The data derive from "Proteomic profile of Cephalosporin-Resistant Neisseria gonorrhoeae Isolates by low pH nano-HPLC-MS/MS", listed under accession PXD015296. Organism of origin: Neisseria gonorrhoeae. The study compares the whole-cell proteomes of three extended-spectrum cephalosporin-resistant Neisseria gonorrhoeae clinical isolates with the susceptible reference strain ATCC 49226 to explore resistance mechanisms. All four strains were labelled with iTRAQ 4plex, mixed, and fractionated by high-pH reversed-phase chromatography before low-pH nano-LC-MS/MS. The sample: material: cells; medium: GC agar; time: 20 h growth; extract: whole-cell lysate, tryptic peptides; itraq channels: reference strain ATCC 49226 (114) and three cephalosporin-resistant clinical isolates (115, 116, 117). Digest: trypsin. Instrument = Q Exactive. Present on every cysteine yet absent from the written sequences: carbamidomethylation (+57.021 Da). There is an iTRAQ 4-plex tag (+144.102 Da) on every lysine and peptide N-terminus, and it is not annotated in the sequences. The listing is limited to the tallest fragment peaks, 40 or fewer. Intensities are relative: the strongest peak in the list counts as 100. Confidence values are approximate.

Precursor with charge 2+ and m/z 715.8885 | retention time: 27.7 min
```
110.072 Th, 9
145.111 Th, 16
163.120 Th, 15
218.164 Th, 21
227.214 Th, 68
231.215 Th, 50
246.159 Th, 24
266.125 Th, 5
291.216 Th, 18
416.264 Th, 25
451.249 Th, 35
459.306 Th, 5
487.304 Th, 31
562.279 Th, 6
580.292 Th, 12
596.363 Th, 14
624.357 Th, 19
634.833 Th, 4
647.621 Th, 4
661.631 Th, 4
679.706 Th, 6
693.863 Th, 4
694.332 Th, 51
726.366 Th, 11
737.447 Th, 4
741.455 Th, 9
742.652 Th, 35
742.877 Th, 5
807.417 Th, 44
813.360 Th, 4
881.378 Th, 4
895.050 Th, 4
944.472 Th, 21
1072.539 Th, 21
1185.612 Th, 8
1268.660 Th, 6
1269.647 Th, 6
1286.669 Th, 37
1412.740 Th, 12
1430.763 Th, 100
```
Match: TIGAHINECK, high
Chemical formula: C55[13C]6H103N17[15N]2O18S
Calculated mass: 1429.7591 Da
Error: +2.3 ppm
Share of listed intensity explained: 63%
Protein match: Phenylalanine--tRNA ligase alpha subunit (pheS, Q5F9U0)
Residues: 57-66
Organism: Neisseria gonorrhoeae
Residues whose order the peaks leave open: none
Labelled peaks:
110.072	H immonium
145.111	whole tag
218.164	a1
246.159	b1
266.125	internal GAH
291.216	y1
416.264	b3
451.249	y2
459.306	a4
487.304	b4
562.279	y3-H2O
580.292	y3
596.363	a5
624.357	b5
694.332	y4
737.447	b6
807.417	y5
944.472	y6
1072.539	y8
1185.612	y9
1430.763	parent